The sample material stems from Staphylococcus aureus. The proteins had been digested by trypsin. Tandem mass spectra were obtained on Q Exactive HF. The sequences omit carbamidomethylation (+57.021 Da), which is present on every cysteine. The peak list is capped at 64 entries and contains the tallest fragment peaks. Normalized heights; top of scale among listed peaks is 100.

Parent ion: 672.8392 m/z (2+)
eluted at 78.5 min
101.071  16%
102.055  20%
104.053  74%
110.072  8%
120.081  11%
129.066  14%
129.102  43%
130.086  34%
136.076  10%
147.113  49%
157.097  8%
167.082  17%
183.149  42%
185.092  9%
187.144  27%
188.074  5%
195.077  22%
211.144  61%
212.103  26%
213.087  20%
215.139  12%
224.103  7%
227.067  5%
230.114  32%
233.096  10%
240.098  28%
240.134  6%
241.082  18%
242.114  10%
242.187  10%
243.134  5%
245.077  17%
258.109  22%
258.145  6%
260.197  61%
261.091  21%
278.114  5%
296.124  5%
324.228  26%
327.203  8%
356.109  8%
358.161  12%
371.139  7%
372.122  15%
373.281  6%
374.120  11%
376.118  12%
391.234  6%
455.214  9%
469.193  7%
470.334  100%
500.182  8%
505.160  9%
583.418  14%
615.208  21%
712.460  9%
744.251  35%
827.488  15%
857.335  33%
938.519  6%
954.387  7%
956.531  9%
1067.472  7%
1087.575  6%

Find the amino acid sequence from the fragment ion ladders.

A neutral mass of 1343.664 Da follows from the precursor at m/z 672.8392 with charge 2+.

y ions, from the C-terminus, starting at water plus a proton (19.018):
y1 147.113: +128.095 = K
y2 260.197: +113.084 = L/I
y3 373.281: +113.084 = L/I
y4 470.334: +97.053 = P
y5 583.418: +113.084 = L/I
y6 712.460: +129.042 = E
y7 827.488: +115.028 = D
y8 956.531: +129.043 = E
y9 1087.575: +131.044 = M
Step from the final y ion to the whole peptide (MH+): 257.10 = a gap that could be C(+57.02) + P, or E + Q

From these steps alone: [gap 257.10]MEDELPLLK. L stands for leucine or isoleucine, which have the same mass.

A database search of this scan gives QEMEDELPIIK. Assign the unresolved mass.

257.10 = QE (calculated 257.101)
Its calculated mass is 1343.664 Da, and the precursor gives 1343.664.

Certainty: confident
Assignments: 470.334 -> y4; 104.053 -> immonium M; 260.197 -> y2; 211.144 -> internal LP; 147.113 -> y1; 129.102 -> y1-H2O; 183.149 -> internal LP-CO; 744.251 -> b6-H2O; 130.086 -> y1-NH3; 857.335 -> b7-H2O; 230.114 -> a2; 240.098 -> b2-H2O; 324.228 -> internal LPI; 258.109 -> b2; 261.091 -> internal EM; 615.208 -> b5-H2O; 102.055 -> immonium E; 241.082 -> b2-NH3; 245.077 -> internal ED; 101.071 -> a1; 372.122 -> b3-NH3; 827.488 -> y7; 583.418 -> y5; 376.118 -> internal MED; 215.139 -> internal EL-CO; 358.161 -> internal DEL; 374.120 -> internal EDE; 233.096 -> internal EM-CO; 242.187 -> y2-H2O; 712.460 -> y6; 455.214 -> internal DELP; 956.531 -> y8; 505.160 -> internal EMED; 356.109 -> internal EDE-H2O; 500.182 -> b4-H2O; 954.387 -> b8-H2O; 1067.472 -> b9-H2O; 371.139 -> b3-H2O; 373.281 -> y3; 1087.575 -> y9; 938.519 -> y8-H2O; 227.067 -> internal ED-H2O; 243.134 -> internal EL